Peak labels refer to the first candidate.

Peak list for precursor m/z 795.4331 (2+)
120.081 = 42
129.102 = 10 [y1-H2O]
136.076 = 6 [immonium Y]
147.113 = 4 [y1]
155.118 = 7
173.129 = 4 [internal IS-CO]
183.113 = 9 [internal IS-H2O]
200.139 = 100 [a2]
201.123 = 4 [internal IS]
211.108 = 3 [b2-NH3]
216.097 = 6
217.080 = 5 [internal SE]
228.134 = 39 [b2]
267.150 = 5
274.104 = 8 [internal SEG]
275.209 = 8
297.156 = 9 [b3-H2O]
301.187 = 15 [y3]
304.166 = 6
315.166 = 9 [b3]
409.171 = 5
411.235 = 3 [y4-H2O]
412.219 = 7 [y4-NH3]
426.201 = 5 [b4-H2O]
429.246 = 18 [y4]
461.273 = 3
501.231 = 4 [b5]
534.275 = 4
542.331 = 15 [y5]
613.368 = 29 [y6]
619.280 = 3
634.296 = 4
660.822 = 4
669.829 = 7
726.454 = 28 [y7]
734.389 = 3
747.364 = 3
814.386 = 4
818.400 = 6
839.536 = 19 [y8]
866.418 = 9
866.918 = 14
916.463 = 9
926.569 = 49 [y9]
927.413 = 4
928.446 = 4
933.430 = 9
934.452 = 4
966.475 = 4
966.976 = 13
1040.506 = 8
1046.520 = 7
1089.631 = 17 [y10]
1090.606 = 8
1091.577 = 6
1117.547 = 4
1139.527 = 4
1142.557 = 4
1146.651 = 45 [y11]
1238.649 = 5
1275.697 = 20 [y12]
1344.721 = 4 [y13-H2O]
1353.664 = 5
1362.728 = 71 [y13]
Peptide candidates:
1) NISEGYSLLAIQGPK: 99%
Modifications: none | Calculated mass: 1588.8461 Da | Error: +3.5 ppm | Matched intensity: 70% | Bonds covered: 12 of 14 | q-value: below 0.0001 | Protein: Aminomethyltransferase (gcvT, F0RH85) | Organism: Cellulophaga lytica
Likely also present: YMTDRFLPDKAIDALDEAGSR (3+, m/z 795.39): y7 747.364; y8 818.400; y9 933.430; y11 1117.547; b9 1139.527

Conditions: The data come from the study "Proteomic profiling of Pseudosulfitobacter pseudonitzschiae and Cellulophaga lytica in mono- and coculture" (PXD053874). Species in the dataset: Cellulophaga lytica and Pseudosulfitobacter pseudonitzschiae. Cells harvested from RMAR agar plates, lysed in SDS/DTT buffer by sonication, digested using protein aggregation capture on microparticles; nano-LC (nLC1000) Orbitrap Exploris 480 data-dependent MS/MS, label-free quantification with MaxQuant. The digestion used trypsin. Mass spectrometer Orbitrap Exploris 480, fragmentation HCD.